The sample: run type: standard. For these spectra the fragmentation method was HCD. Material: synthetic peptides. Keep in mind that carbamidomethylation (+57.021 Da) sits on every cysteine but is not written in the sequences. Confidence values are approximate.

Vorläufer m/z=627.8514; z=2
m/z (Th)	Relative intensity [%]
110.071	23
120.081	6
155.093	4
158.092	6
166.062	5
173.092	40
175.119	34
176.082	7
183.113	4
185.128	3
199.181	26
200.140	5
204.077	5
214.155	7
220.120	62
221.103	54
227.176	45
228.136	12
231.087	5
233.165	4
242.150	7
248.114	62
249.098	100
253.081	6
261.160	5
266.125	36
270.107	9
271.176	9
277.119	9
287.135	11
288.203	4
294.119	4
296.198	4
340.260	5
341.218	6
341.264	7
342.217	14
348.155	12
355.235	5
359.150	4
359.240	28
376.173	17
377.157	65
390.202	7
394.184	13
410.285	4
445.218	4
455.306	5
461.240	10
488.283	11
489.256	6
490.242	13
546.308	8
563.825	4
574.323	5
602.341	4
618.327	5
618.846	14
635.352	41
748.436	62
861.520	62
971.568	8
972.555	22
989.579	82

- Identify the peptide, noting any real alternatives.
  QHQIIFEAIR
Probability: 99%
Competing matches: none in contention

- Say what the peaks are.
  m/z 249.098: b2-NH3
m/z 989.579: y8
m/z 377.157: b3-NH3
m/z 748.436: y6
m/z 861.520: y7
m/z 248.114: b2-H2O
m/z 227.176: internal II
m/z 635.352: y5
m/z 266.125: b2
m/z 175.119: y1
m/z 359.240: y3
m/z 199.181: internal II-CO
m/z 110.071: imm(H)
m/z 972.555: y8-NH3
m/z 376.173: b3-H2O
m/z 342.217: y3-NH3
m/z 618.846: prec-H2O^2
m/z 490.242: b4-NH3
m/z 394.184: b3
m/z 348.155: internal FEA
m/z 488.283: y4
m/z 461.240: internal IFEA
m/z 271.176: y2-NH3
m/z 277.119: internal FE
m/z 971.568: y8-H2O
m/z 214.155: internal QI-CO
m/z 390.202: internal IFE
m/z 242.150: internal QI
m/z 489.256: b4-H2O
m/z 158.092: y1-NH3
m/z 120.081: imm(F)
m/z 261.160: internal IF
m/z 355.235: internal QII
m/z 618.327: y5-NH3
m/z 563.825: y9^2
m/z 288.203: y2
m/z 233.165: internal IF-CO
m/z 602.341: b5-H2O
m/z 185.128: internal AI